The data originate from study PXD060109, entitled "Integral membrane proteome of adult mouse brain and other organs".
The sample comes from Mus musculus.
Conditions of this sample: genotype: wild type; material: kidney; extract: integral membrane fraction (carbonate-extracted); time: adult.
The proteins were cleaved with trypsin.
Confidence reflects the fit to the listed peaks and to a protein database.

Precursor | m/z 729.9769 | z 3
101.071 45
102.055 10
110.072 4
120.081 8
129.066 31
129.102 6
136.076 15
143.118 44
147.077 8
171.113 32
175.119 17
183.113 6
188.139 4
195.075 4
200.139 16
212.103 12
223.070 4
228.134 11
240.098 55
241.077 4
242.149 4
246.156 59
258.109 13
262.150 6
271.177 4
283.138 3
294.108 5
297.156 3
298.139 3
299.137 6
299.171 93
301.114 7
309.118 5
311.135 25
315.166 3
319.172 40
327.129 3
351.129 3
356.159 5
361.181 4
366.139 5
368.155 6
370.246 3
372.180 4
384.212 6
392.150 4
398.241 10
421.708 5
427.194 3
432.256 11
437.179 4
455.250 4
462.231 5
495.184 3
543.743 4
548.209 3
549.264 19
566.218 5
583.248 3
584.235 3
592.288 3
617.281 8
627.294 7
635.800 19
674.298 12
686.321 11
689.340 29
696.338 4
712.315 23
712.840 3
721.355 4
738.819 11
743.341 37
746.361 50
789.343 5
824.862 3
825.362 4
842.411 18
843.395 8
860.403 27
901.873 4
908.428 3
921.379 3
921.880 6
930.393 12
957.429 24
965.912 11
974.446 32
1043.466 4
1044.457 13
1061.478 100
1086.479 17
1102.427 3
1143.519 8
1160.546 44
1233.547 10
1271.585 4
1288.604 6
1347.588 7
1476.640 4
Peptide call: EQAGGD[-18.0106]ATENFEDVGHSTDAR
How sure: 0.85
Other contenders: none in contention
Elemental formula: C88H130N28O38
Mass error: -0.6 ppm
Explained intensity: 36%
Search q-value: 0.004
Protein's organism: Mus musculus
Fragment assignments: 101.071 -> Imm-Q; 102.055 -> a1; 110.072 -> Imm-H; 120.081 -> Imm-F; 175.119 -> y1; 240.098 -> b2-18; 246.156 -> y2; 258.109 -> b2; 311.135 -> b3-18; 327.129 -> internal GD[-18.0106]AT; 361.181 -> y3; 368.155 -> b4-18; 421.708 -> y8(2+); 462.231 -> y4; 543.743 -> y10(2+); 549.264 -> y5; 617.281 -> y11(2+); 674.298 -> y12(2+); 686.321 -> y6; 738.819 -> y13(2+); 743.341 -> y7; 789.343 -> y14(2+); 824.862 -> y15(2+); 825.362 -> y15(2+)+i; 842.411 -> y8; 901.873 -> y17(2+); 921.379 -> y18-18(2+); 921.880 -> y18-17(2+); 930.393 -> y18(2+); 957.429 -> y9; 965.912 -> y19(2+); 1086.479 -> y10; 1233.547 -> y11; 1347.588 -> y12; 1476.640 -> y13